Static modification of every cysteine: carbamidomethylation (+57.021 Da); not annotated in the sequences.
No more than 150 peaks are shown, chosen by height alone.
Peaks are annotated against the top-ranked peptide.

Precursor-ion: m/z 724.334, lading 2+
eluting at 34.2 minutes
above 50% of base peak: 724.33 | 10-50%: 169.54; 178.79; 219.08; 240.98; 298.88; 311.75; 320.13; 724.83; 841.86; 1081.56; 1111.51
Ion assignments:
b2+ +SM 219.08
b3+ +T 320.13
y9-NH3+ 1111.51
parent++ 724.33
parent++ iso1 724.83
Best match: SMTPAEREENQR - uncertain
Precursor neutral mass: 1446.653 Da

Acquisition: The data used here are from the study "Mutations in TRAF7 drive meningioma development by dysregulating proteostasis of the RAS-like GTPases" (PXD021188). Sample from Homo sapiens. Conditions of this sample: material: primary meningeal cells; extract: tryptic digest, total proteome. Proteins were subjected to digestion with trypsin. The instrument used was Q Exactive HF.